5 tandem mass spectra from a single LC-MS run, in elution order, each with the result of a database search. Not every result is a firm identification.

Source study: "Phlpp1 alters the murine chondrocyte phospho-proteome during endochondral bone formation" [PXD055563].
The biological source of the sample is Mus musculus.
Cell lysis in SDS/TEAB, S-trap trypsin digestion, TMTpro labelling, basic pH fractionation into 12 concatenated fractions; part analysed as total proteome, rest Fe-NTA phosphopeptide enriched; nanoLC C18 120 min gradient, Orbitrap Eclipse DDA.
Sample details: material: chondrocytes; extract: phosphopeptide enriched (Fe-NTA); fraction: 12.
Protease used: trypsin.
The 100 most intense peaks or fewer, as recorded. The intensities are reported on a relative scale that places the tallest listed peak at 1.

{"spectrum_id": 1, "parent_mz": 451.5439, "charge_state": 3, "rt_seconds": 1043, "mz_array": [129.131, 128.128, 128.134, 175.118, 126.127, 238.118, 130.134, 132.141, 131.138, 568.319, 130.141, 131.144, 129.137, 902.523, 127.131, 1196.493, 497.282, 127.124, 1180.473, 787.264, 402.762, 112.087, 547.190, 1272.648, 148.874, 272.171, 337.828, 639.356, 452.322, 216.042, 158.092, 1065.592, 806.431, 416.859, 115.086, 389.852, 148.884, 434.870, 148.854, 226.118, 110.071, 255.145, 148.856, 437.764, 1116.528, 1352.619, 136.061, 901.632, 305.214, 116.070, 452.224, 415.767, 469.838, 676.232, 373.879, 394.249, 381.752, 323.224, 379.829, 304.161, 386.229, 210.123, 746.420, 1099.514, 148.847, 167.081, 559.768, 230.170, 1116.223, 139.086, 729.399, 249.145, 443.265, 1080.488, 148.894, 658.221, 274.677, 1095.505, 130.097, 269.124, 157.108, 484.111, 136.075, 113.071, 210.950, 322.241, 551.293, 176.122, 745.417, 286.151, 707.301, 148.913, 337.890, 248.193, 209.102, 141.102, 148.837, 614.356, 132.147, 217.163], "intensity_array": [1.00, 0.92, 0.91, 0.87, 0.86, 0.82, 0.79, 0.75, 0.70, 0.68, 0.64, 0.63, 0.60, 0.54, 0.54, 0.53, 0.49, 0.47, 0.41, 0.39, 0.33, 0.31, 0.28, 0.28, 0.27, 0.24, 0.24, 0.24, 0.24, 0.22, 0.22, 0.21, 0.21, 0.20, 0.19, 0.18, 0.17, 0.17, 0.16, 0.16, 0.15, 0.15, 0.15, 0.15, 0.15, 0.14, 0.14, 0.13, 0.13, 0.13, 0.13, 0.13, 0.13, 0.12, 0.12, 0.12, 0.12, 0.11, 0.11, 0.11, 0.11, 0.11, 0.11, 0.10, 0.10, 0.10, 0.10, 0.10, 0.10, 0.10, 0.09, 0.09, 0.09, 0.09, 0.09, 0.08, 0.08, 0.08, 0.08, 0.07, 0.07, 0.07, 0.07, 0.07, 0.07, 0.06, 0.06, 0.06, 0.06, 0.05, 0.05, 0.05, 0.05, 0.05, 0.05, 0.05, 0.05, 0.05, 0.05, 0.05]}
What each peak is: y1+ 175.118, y2+ 304.161, y3+ 547.190, y4+ 676.232, b2++ 274.677, b4+ 806.431, y1-H2O+ 157.108, y1-NH3+ 158.092, y2-H2O+ 286.151, y4-H2O+ 658.221, y5-H2O+ 787.264, parent+ 1352.619, immonium R-NH3 112.087, immonium Y 136.075, immonium Y(ph) 216.042, cleaved tag 305.214, reporter 126.127, reporter 127.124, reporter 127.131, reporter 128.128, reporter 128.134, reporter 129.131, reporter 129.137, reporter 130.134, reporter 130.141, reporter 131.138, reporter 131.144, reporter 132.141, reporter 132.147, y1+ M+1 176.122
Shortlist: {"[TMTpro]-SREEY[Phospho]ER": "secure"}
Mods: a TMTpro tag on the N-terminus and phosphorylation on Y5 | Chemical formula: C47[13C]7H87N14[15N]2O22P | Share of listed intensity explained: 52% | Species: Mus musculus | Precursor neutral mass: 1351.610 Da

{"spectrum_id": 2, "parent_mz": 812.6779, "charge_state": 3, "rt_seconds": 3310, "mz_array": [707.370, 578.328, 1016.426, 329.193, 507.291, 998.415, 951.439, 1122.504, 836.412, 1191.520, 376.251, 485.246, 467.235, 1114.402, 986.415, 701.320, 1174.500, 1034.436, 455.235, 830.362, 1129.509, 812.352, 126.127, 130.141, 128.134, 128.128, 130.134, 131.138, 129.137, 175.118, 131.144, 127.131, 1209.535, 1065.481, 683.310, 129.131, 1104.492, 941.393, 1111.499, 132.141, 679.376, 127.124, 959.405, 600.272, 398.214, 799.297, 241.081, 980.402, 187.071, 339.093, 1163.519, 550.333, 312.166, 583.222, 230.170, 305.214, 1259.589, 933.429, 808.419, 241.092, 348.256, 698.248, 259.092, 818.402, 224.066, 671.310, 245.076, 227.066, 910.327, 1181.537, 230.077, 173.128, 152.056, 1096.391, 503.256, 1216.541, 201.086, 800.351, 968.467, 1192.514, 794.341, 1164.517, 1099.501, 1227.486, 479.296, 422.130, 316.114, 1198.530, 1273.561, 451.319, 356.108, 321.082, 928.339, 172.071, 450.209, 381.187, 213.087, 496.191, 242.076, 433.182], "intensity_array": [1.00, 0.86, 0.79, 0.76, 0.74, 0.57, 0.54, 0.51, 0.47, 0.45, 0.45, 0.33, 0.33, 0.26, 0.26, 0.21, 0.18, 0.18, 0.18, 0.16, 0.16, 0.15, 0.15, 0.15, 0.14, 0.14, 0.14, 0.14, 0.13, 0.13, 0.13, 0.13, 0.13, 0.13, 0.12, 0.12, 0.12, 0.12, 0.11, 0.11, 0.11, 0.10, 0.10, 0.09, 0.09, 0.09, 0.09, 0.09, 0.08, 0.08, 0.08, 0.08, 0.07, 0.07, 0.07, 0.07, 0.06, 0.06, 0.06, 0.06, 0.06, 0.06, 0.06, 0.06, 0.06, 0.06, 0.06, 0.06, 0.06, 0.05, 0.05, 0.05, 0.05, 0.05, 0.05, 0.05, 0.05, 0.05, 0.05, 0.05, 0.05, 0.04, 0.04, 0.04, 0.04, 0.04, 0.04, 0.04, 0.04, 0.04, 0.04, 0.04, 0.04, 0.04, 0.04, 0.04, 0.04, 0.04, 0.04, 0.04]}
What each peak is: y1+ 175.118, y3+ 329.193, y4+ 496.191, y5+ 583.222, y6+ 698.248, y7+ 799.297, y8+ 928.339, y10+ 1114.402, y11+ 1227.486, b1+ 376.251, b2+ 507.291, b3+ 578.328, b4+ 707.370, b5+ 836.412, b6+ 951.439, b7+ 1065.481, b8+ 1122.504, b9+ 1209.535, y3-NH3+ 312.166, y4-H3PO4+ 398.214, y5-H3PO4+ 485.246, y6-H3PO4+ 600.272, y7-H3PO4+ 701.320, y8-H3PO4+ 830.362, y8-H2O+ 910.327, y9-H3PO4+ 959.405, y10-H3PO4+ 1016.426, y10-H2O+ 1096.391, y11-H3PO4+ 1129.509, y12-H3PO4+ 1216.541, y13-H3PO4+ 1273.561, b5-H2O+ 818.402, b6-H2O+ 933.429, b8-H2O+ 1104.492, b9-H2O+ 1191.520, a1+ 348.256, a2+ 479.296, a3+ 550.333, a4+ 679.376, a5+ 808.419, a9+ 1181.537, internal NG 172.071, internal GE 187.071, internal AE 201.086, internal ED-H2O 227.066, internal DN 230.077, internal EE-H2O 241.081, internal ED 245.076, internal EE 259.092, internal GEE 316.114, cleaved tag 305.214, reporter 126.127, reporter 127.124, reporter 127.131, reporter 128.128, reporter 128.134, reporter 129.131, reporter 129.137, reporter 130.134, reporter 130.141, reporter 131.138, reporter 131.144, reporter 132.141, b9-H2O+ M+1 1192.514
Shortlist: {"[TMTpro]-AMAEEDNGSIGEETDSS[Phospho]PGR": "secure"}
Mods: a TMTpro tag on the N-terminus and phosphorylation on S17 | Chemical formula: C87[13C]7H152N25[15N]2O44PS | Share of listed intensity explained: 77% | Species: Mus musculus | Precursor neutral mass: 2435.012 Da

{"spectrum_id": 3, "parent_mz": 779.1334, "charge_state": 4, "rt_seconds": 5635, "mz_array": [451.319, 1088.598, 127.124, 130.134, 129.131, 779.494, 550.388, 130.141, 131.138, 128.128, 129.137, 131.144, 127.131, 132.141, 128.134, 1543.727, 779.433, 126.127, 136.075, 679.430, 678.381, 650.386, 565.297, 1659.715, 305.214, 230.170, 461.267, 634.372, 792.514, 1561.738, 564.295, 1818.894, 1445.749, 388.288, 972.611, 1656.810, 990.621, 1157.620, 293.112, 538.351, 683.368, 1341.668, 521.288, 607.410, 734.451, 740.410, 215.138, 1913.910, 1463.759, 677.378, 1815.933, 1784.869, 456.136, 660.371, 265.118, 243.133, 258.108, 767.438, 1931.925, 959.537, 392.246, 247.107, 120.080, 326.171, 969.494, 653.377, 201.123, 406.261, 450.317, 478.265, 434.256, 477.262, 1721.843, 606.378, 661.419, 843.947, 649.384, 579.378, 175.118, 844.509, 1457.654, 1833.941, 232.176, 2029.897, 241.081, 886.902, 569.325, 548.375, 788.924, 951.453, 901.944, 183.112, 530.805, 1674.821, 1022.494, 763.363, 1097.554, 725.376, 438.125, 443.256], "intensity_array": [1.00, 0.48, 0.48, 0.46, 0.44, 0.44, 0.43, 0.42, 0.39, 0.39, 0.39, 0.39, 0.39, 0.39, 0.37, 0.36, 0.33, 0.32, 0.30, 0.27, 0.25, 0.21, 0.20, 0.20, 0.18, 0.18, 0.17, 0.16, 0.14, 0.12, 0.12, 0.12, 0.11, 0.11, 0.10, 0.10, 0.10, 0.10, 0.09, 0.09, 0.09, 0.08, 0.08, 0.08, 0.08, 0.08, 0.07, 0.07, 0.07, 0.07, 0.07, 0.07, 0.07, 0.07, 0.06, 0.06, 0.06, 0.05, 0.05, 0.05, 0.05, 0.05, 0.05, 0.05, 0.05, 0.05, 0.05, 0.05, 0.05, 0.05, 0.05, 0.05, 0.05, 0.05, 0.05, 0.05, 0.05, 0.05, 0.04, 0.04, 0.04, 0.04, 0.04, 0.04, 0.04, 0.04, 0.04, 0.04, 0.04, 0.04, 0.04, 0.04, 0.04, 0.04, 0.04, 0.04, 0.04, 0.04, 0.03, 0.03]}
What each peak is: y1+ 451.319, y2+ 550.388, y3+ 679.430, y4+ 792.514, b1+ 392.246, b4+ 1088.598, b7+ 1457.654, b9+ 1659.715, b10++ 886.902, b12+ 2029.897, y3-H2O+ 661.419, b2-H3PO4+ 461.267, b4-H3PO4+ 990.621, b5-H3PO4+ 1157.620, b9-H3PO4+ 1561.738, b10-H3PO4+ 1674.821, b11-H3PO4++ 901.944, b12-H3PO4+ 1931.925, internal EL-CO 215.138, internal EL 243.133, internal QE 258.108, internal EY-CO 265.118, internal EY 293.112, immonium Y 136.075, cleaved tag 305.214, reporter 126.127, reporter 127.124, reporter 127.131, reporter 128.128, reporter 128.134, reporter 129.131, reporter 129.137, reporter 130.134, reporter 130.141, reporter 131.138, reporter 131.144, reporter 132.141
Shortlist: {"[TMTpro]-SS[Phospho]PK[TMTpro]S[Phospho]SDSDLQEYELEVK[TMTpro]": "favoured", "[TMTpro]-SS[Phospho]PK[TMTpro]SS[Phospho]DSDLQEYELEVK[TMTpro]": "outside chance"}
Positional isomers that this scan does not fully resolve.
Species: Mus musculus | Precursor neutral mass: 3112.504 Da

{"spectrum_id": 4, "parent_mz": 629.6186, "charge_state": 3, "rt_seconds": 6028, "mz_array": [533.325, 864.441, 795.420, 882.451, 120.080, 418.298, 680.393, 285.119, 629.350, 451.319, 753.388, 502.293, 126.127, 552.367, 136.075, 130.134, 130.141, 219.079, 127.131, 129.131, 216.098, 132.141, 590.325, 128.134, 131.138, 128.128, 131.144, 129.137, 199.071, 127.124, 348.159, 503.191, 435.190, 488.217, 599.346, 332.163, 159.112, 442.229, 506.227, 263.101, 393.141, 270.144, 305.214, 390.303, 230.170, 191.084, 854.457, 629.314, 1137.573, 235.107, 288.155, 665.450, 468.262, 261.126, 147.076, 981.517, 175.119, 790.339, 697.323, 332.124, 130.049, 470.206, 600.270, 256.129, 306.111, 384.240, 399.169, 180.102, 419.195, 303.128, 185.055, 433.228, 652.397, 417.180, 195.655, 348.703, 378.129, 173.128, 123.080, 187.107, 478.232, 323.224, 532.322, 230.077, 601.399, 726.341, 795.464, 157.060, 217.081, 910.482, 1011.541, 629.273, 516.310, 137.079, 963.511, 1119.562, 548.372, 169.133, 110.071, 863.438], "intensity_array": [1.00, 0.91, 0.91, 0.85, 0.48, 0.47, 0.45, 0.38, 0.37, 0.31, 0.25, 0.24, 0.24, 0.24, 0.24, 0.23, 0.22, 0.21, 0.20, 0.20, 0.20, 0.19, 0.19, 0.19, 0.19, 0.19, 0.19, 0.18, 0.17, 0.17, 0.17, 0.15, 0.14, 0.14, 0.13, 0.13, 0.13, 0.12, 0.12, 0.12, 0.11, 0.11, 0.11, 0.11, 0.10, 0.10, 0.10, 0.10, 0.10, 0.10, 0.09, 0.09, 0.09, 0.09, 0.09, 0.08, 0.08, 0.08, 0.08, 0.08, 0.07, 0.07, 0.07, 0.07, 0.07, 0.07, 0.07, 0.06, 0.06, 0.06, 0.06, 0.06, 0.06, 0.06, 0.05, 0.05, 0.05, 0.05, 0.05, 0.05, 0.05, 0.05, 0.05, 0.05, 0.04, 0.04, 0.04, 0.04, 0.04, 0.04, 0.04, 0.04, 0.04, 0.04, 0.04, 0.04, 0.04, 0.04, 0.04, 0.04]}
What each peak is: y1+ 147.076, b1+ 418.298, b2+ 533.325, b3+ 680.393, b4+ 795.420, b5+ 882.451, b6+ 981.517, y2-H3PO4+ 216.098, y3-H3PO4+ 303.128, b5-H2O+ 864.441, b6-H2O+ 963.511, b8-H2O+ 1137.573, a1+ 390.303, a3+ 652.397, a5+ 854.457, internal SV-CO 159.112, internal SV 187.107, internal M[Oxidation]A-CO 191.084, internal M[Oxidation]A 219.079, internal DF-CO 235.107, internal IM[Oxidation] 261.126, internal DF 263.101, internal SSI-H2O 270.144, internal SSI 288.155, internal M[Oxidation]AS 306.111, internal IM[Oxidation]A 332.163, internal SIM[Oxidation] 348.159, internal DFD 378.129, internal SIM[Oxidation]A 419.195, internal SSIM[Oxidation] 435.190, immonium F 120.080, cleaved tag 305.214, reporter 126.127, reporter 127.124, reporter 127.131, reporter 128.128, reporter 128.134, reporter 129.131, reporter 129.137, reporter 130.134, reporter 130.141, reporter 131.138, reporter 131.144, reporter 132.141
Shortlist: {"[TMTpro]-IDFDSVSSIM[Oxidation]ASS[Phospho]Q": "uncertain", "[TMTpro]-IDFDSVSSIM[Oxidation]AS[Phospho]SQ": "uncertain"}
Positional isomers that this scan does not fully resolve.
Species: Mus musculus | Precursor neutral mass: 1885.834 Da

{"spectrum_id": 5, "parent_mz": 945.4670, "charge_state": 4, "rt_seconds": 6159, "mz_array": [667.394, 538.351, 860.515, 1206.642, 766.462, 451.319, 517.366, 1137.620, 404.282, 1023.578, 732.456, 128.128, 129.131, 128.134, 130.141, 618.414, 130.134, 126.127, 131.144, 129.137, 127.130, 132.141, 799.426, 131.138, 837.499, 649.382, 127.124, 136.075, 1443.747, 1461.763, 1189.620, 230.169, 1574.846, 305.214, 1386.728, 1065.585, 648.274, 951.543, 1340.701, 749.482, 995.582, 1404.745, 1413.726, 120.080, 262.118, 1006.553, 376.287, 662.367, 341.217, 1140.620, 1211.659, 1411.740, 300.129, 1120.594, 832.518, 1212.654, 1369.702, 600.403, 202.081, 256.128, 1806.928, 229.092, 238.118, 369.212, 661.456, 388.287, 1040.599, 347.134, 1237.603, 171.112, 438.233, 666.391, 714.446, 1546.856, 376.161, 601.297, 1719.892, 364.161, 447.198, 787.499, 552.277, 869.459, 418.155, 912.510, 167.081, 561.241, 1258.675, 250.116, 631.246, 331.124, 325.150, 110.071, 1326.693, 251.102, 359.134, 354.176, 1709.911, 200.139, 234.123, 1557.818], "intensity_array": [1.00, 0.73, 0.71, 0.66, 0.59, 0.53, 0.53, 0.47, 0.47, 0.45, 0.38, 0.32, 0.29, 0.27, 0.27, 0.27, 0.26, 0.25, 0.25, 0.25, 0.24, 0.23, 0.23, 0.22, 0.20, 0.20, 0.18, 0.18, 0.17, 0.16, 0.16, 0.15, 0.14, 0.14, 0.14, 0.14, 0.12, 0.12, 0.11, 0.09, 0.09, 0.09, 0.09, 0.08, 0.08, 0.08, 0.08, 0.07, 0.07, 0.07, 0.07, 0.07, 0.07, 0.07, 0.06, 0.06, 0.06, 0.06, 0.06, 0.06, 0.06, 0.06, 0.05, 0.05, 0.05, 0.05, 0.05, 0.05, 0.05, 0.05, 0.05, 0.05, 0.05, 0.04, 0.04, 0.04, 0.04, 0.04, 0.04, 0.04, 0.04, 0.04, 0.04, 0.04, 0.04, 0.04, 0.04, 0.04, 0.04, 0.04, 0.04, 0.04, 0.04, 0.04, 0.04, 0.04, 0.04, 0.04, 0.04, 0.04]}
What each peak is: y1+ 451.319, y2+ 538.351, y3+ 667.394, y4+ 766.462, y5+ 837.499, y6+ 951.543, y7+ 1065.585, y9+ 1326.693, y10+ 1413.726, b1+ 404.282, b2+ 517.366, b3+ 618.414, b4+ 732.456, b5+ 860.515, b6+ 1023.578, b7+ 1137.620, y3-H2O+ 649.382, b3-H2O+ 600.403, b4-H2O+ 714.446, b6-NH3+ 1006.553, b7-NH3+ 1120.594, b8-H3PO4+ 1206.642, b10-H3PO4+ 1404.745, b11-H3PO4+ 1461.763, b12-H3PO4+ 1574.846, a1+ 376.287, a5+ 832.518, a6+ 995.582, internal GL 171.112, internal SN 202.081, internal NN 229.092, internal NF-CO 234.123, internal PTG-H2O 238.118, internal YS 251.102, internal PTG 256.128, internal NF 262.118, internal NNA 300.129, internal SEN 331.124, internal PTGL 369.212, internal NFN 376.161, internal SSEN 418.155, internal FNNA 447.198, immonium F 120.080, immonium Y 136.075, cleaved tag 305.214, reporter 126.127, reporter 127.124, reporter 127.130, reporter 128.128, reporter 128.134, reporter 129.131, reporter 129.137, reporter 130.134, reporter 130.141, reporter 131.138, reporter 131.144, reporter 132.141
Shortlist: {"[TMTpro]-VITNQYNS[Phospho]PTGLYSSENISNFNNAVESK[TMTpro]": "probable"}
Mods: a TMTpro tag on the N-terminus, phosphorylation on S8 and a TMTpro tag on K28 | Chemical formula: C149[13C]14H255N38[15N]4O58P | Share of listed intensity explained: 82% | Species: Mus musculus | Precursor neutral mass: 3777.839 Da